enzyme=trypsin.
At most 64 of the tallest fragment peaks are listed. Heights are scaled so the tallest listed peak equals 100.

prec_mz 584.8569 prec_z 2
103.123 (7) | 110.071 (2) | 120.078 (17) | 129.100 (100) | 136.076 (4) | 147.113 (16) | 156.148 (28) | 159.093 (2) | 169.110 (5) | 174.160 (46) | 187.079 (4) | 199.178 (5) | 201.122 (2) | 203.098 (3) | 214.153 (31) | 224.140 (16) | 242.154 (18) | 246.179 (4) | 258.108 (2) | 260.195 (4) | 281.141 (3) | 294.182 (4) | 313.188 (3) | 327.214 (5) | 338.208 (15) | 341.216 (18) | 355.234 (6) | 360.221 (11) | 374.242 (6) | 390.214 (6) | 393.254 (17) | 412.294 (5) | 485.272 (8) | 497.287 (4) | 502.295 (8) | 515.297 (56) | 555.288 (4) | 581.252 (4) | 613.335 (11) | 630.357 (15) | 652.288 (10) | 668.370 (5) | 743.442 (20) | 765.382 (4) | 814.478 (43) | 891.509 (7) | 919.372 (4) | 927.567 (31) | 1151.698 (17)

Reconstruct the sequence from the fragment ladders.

Neutral precursor mass: 1167.699 Da, from m/z 584.8569 at charge 2+.

y ions in order from the C-terminus, measured from water plus a proton (19.018):
y1 147.113: +128.095 = K
y2 260.195: +113.082 = L/I
y3 374.242: +114.047 = N
y4 502.295: +128.053 = Q
y5 630.357: +128.062 = Q
y6 743.442: +113.085 = L/I
y7 814.478: +71.036 = A
y8 927.567: +113.089 = L/I
Step from the last y ion to MH+: 241.14 = a gap that may be L/I + Q (this step gives no order)

b ladder (N-terminus first), start = proton (1.007):
b2 242.154: +241.147 = a gap that may be L/I + Q (this step gives no order)
b3 355.234: +113.080 = L/I

Sequence with mass gaps: <gap 241.147>LALQQNLK. Read L as L or I.

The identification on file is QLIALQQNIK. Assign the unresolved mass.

- QL: calculated 241.143, observed 241.147
Total: 1167.698 Da calculated, 1167.699 Da from the precursor.

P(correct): 99%
Interpreted peaks: 147.113 [y1] | 214.153 [a2] | 224.140 [b2-H2O] | 242.154 [b2] | 260.195 [y2] | 313.188 [int(ALQ)] | 338.208 [b3-NH3] | 355.234 [b3] | 374.242 [y3] | 485.272 [y4-NH3] | 502.295 [y4] | 613.335 [y5-NH3] | 630.357 [y5] | 743.442 [y6] | 814.478 [y7] | 891.509 [b8-H2O] | 927.567 [y8]